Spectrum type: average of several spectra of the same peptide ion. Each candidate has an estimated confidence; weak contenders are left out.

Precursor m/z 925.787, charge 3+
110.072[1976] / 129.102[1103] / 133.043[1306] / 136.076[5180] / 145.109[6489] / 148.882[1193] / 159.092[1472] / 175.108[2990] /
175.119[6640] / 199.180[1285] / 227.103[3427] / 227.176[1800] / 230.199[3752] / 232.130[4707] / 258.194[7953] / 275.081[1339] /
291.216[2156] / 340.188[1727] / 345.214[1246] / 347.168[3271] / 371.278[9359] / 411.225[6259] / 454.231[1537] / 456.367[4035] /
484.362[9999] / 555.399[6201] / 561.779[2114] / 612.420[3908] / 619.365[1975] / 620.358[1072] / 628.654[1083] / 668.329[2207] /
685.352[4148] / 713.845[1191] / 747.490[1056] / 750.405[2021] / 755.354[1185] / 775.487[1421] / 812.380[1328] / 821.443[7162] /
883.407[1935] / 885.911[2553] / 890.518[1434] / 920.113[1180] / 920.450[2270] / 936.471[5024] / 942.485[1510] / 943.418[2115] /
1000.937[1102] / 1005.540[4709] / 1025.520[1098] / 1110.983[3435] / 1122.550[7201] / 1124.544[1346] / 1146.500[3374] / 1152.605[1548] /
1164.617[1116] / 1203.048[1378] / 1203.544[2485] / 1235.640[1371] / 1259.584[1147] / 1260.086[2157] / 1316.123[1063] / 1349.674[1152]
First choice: [iTRAQ4plex]-LLLAGYDDFNC[Carbamidomethyl]NIWDAMK[iTRAQ4plex]GDR (confidence 0.99)
Elemental formula: C117[13C]6H187N31[15N]2O36S2
Calculated monoisotopic mass: 2774.3400 Da
Share of listed intensity explained: 79%
Fragment annotation: {"133.043": "Imm-C(cam)", "136.076": "Imm-Y", "145.109": "tag ion", "159.092": "Imm-W", "175.119": "y1", "199.180": "int. LL-CO", "227.176": "int. LL", "230.199": "a1", "258.194": "b1", "275.081": "int. NC[Carbamidomethyl]", "347.168": "y3", "371.278": "b2", "411.225": "y6²⁺", "456.367": "a3", "484.362": "b3", "555.399": "b4", "561.779": "y8²⁺", "612.420": "b5", "619.365": "y4", "620.358": "y4 M+1", "747.490": "a6", "750.405": "y5", "755.354": "y11²⁺", "775.487": "b6", "812.380": "y12²⁺", "821.443": "y6", "885.911": "y13²⁺", "890.518": "b7", "920.113": "parent-NH3³⁺", "920.450": "parent-NH3³⁺ M+1", "936.471": "y7", "943.418": "y14²⁺", "1000.937": "y15²⁺", "1005.540": "b8", "1110.983": "y17²⁺", "1122.550": "y8", "1146.500": "y18²⁺", "1152.605": "b9", "1203.048": "y19²⁺", "1203.544": "y19²⁺ M+1", "1235.640": "y9", "1259.584": "y20²⁺", "1260.086": "y20²⁺ M+1", "1349.674": "y10"}

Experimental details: The sample is from Plasmodium falciparum. Tandem mass spectra were obtained by HCD.